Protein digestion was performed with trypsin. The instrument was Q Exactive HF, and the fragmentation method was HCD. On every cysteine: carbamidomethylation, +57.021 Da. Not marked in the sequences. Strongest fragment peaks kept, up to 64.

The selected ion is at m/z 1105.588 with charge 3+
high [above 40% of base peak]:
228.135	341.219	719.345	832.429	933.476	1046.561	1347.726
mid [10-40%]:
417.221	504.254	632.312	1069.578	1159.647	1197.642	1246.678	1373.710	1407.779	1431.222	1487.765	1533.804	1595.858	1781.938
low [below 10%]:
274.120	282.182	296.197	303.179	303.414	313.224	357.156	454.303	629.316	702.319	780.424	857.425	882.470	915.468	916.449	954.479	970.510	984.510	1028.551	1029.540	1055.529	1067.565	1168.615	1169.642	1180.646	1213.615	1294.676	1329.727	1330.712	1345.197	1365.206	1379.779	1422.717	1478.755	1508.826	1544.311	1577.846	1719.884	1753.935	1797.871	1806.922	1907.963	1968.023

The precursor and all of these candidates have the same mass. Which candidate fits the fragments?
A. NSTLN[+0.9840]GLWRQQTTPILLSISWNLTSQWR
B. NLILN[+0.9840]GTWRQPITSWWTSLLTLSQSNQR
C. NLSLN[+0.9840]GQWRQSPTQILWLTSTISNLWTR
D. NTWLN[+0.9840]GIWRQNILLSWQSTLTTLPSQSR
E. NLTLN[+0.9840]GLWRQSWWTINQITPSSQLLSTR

Answer B: NLILN[+0.9840]GTWRQPITSWWTSLLTLSQSNQR. Per candidate, the matched b and y ions number 1 for A, 32 for B, 3 for C, 1 for D and 6 for E.

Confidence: high
Ions assigned: b2 = 228.135, int SW = 274.120, y2 = 303.179, a3 = 313.224, b3 = 341.219, y3 = 417.221, b4 = 454.303, y4 = 504.254, y5 = 632.312, y6-NH3 = 702.319, y6 = 719.345, y7 = 832.429, b15-H2O++ = 882.470, y8-H2O = 915.468, y8-NH3 = 916.449, y8 = 933.476, y16++ = 954.479, b16++ = 984.510, y9-H2O = 1028.551, y9-NH3 = 1029.540, y9 = 1046.561, y27+++ = 1067.565, b9 = 1069.578, y10 = 1159.647, a10 = 1169.642, b10 = 1197.642, y11 = 1246.678, y12-H2O = 1329.727, y22++ = 1345.197, y12 = 1347.726, y23-NH3++ = 1365.206, y23++ = 1373.710, a12 = 1379.779, b12 = 1407.779, y24-NH3++ = 1422.717, y24++ = 1431.222, y25-H2O++ = 1478.755, y25++ = 1487.765, b13 = 1508.826, y13 = 1533.804, y26++ = 1544.311, b14-H2O = 1577.846, b14 = 1595.858, y14 = 1719.884, a15 = 1753.935, b15 = 1781.938, y15 = 1806.922, y16 = 1907.963, b16 = 1968.023